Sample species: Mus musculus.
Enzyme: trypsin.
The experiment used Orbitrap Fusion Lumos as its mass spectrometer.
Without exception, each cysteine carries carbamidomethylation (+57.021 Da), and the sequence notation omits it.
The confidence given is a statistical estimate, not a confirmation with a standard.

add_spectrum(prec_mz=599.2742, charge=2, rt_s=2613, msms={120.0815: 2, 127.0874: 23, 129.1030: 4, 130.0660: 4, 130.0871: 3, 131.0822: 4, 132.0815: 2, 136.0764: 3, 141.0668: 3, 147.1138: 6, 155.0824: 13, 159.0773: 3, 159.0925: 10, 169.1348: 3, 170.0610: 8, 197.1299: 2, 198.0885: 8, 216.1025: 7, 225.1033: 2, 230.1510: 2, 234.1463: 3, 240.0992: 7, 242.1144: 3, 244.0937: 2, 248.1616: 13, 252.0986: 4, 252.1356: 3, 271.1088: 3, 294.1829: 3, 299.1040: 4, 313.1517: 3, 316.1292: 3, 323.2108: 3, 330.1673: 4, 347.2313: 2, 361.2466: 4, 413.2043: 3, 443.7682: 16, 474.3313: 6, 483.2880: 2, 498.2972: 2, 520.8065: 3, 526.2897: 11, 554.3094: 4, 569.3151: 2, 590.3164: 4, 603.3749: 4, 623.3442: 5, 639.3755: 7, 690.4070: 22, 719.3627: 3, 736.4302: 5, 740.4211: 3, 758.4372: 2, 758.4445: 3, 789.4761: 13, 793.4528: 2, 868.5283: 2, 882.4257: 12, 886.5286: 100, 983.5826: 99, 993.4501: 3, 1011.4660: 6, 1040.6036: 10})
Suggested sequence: WEYENELSK 0.90
PTMs: none; Error: -0.9 ppm; Share of listed intensity explained: 12%; Bonds covered: 7 of 8; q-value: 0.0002; Precursor neutral mass: 1196.534 Da
Annotated peaks:
- 129.1030: y1-H2O
- 130.0871: y1-NH3
- 136.0764: immonium Y
- 147.1138: y1
- 159.0925: immonium W
- 234.1463: y2
- 316.1292: b2
- 347.2313: y3
- 590.3164: y5
- 719.3627: y6
- 882.4257: y7
- 993.4501: y8-H2O
- 1011.4660: y8